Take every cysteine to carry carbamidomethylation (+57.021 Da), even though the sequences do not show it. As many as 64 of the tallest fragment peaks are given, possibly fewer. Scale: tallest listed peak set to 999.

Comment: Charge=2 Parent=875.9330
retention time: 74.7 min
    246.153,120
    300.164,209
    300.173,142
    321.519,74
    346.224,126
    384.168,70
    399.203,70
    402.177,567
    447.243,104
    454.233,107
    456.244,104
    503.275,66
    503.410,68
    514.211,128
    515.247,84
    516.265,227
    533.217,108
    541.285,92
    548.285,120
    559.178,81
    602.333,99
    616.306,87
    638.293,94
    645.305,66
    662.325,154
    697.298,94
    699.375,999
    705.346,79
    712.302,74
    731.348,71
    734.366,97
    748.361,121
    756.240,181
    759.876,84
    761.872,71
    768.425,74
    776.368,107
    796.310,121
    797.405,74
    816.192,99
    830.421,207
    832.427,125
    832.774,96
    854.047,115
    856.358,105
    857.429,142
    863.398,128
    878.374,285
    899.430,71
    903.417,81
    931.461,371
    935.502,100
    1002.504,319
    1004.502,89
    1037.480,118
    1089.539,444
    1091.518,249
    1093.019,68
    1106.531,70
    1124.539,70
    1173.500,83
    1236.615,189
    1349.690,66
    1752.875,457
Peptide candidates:
1. NTWLFSATMPQEVAR [near certain, 99%]
Elemental formula: C78H119N21O23S
Precursor mass error: +0.3 ppm
Bond coverage: 9 of 14
From protein: RNA helicase (SAMN05444388_105149, A0A1M7BQJ1)
Position in protein: 179-193
Measured neutral mass: 1749.851 Da
Residues whose order the peaks leave open: N1-W3, Q11-V13, A14-R15
Assigned peaks:
| m/z | ion |
|---|---|
| 699.38 | y6+ |
| 402.18 | b3+ |
| 1089.54 | y10+ |
| 931.46 | y8+ |
| 1002.50 | y9+ |
| 830.42 | y7+ |
| 1236.62 | y11+ |
| 662.33 | b5+ |
| 300.17 | int WL |
| 246.15 | y2+ |
| 548.29 | int TWLF |
| 454.23 | int PQEV |
| 447.24 | int WLF |
| 602.33 | y5+ |
| 759.88 | y13-NH3++ |
| 731.35 | b6-H2O+ |
| 384.17 | b3-H2O+ |
| 645.31 | b5-NH3+ |
| 1349.69 | y12+ |

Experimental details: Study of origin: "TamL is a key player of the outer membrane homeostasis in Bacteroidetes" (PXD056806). Material from Flavobacterium johnsoniae was analysed. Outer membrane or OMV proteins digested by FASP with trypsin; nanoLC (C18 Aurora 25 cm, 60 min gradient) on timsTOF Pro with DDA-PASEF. Experimental condition: medium: CYE medium. Protease for the digest: trypsin. The spectra were recorded on timsTOF Pro.